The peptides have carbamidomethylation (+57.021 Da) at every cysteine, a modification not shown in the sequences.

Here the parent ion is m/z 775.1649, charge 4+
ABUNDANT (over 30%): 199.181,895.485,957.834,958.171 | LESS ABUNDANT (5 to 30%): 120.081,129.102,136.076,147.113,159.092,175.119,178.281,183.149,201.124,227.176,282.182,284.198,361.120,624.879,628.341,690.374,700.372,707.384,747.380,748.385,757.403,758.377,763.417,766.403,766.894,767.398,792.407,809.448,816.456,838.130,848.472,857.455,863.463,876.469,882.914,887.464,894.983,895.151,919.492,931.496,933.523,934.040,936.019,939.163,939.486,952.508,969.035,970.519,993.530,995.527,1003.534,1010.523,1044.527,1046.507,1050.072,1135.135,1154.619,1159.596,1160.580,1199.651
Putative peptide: LLGMGDIEGLIDKVNELKLDDNEALIEK (strong)
Mods: none
Mass error: +1.3 ppm
Explained intensity: 52%
Protein match: Signal recognition particle subunit SRP54 (Srp54, P14576)
Taxon: Mus musculus
Peak labels: y1-H2O 129.10, y1 147.11, a2 199.18, b2 227.18, b3 284.20, int. GMGD 361.12, b7 700.37, y7 816.46, y15-NH3++ 863.46, y24+++ 895.15, y24+++ iso1 895.49, y8 931.50, y16++ 936.02, y26+++ 957.83, y26+++ iso1 958.17, y17++ 993.53, y27+++ 995.53, y9 1046.51, y18++ 1050.07, y20++ 1135.14, y10 1159.60, y21++ 1199.65

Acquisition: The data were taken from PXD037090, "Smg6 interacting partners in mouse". The sample under study is from Mus musculus. Protease used: trypsin. Instrument: LTQ Orbitrap Elite (fragmentation by HCD).